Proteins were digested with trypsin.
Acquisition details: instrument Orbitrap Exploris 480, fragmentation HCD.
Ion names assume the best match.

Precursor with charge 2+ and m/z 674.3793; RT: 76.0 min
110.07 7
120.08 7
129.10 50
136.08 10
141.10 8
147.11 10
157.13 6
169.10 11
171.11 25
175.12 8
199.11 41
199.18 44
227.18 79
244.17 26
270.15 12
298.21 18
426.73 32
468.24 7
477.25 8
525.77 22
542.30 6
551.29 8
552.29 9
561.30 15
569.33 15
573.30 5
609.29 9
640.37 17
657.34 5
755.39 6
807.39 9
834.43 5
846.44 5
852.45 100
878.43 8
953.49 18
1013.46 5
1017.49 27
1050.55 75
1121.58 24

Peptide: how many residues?
The peptide has 13 residues.

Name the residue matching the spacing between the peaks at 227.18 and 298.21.
Measured gap 71.03 versus residue mass 71.04: a match to alanine (A).

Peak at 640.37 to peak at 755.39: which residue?
The gap amounts to 115.02; the matching residue is aspartate (D) at residue mass 115.03.

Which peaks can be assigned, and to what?
147.11 (y1 +K); 244.17 (y2 +P); 569.33 (y5 +PVE); 640.37 (y6 +A); 755.39 (y7 +D); 852.45 (y8 +P); 426.73 (y8++); 953.49 (y9 +T); 477.25 (y9++); 1050.55 (y10 +P); 525.77 (y10++); 1121.58 (y11 +A); 561.30 (y11++); 227.18 (b2 +LL); 298.21 (b3 +A); 129.10 (y1-H2O); 834.43 (y8-H2O); 468.24 (y9-H2O++); 199.18 (a2); 141.10 (internal AP-CO); 169.10 (internal AP); 171.11 (internal PT-CO); 199.11 (internal PT); 270.15 (internal APT); 609.29 (internal PDAPVE)

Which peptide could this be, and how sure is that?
{"LLAPTPDAPVEPK": "secure"}

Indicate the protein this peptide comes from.
CAP-Gly domain protein (RL2929, Q1MF55, Rhizobium johnstonii), residues 129 to 141; the same sequence is also encoded elsewhere (other genes: 6).

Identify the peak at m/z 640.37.
m/z 640.37 is y6: the last 6 residues (APVEPK), charge 1+.